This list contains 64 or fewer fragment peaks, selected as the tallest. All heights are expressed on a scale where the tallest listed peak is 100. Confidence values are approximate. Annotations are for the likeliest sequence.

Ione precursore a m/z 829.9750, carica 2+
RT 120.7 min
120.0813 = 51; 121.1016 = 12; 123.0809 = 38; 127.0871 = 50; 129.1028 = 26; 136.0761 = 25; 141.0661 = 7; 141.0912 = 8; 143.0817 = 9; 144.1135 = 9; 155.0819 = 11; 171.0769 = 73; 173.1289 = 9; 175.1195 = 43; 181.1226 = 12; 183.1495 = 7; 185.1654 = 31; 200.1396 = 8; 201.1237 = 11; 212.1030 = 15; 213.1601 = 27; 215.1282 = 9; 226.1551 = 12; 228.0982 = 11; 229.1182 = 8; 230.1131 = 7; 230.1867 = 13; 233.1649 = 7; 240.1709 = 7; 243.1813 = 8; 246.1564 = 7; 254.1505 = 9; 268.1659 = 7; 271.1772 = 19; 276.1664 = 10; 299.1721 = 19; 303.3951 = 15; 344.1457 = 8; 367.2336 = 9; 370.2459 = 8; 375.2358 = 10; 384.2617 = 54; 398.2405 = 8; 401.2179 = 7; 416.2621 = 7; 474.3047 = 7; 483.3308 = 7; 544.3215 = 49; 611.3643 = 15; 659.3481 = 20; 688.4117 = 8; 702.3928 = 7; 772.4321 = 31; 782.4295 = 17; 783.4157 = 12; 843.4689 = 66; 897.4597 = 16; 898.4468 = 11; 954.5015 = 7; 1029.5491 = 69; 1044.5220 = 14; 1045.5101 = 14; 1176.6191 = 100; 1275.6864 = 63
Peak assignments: [(175.1195, "y1+ +R"), (246.1564, "y2+ +A"), (544.3215, "y5+ +ANL"), (659.3481, "y6+ +D"), (772.4321, "y7+ +L"), (843.4689, "y8+ +A"), (1029.5491, "y9+ +W"), (1176.6191, "y10+ +F"), (1275.6864, "y11+ +V"), (213.1601, "b2+ +IV"), (384.2617, "b3+ +K[Carbamyl]"), (483.3308, "b4+ +V"), (367.2336, "b3-NH3+"), (185.1654, "a2+"), (201.1237, "internal LD-CO"), (229.1182, "internal LD"), (243.1813, "internal VK[Carbamyl]-CO"), (271.1772, "internal VK[Carbamyl]"), (299.1721, "internal ANL"), (370.2459, "internal VK[Carbamyl]V"), (120.0813, "immonium F")]
Likeliest peptide: IVK[Carbamyl]VFWALDANLAR 0.90
PTMs: carbamylation on K3
Precursor mass error: +3.0 ppm
Explained intensity: 54%
Backbone bonds with an ion: 10 of 13
Taxon: Methanococcus maripaludis

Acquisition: Source species: Methanococcus maripaludis. The study asks which genes and proteins of the methanogenic archaeon Methanococcus maripaludis respond to selenium supply. Five replicate cultures grown with selenite (culture 0) were serially passaged eight times in selenium-free medium (cultures 1 to 8), and the proteome and transcriptome of selenium-adequate and selenium-depleted cells were compared. Selenium sources and putative transporter mutants were further tested with a reporter strain. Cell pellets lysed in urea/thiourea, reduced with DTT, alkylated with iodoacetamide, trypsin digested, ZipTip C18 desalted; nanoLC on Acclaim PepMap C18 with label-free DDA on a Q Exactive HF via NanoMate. Proteins were cut into peptides with trypsin. Fragmentation mode: HCD.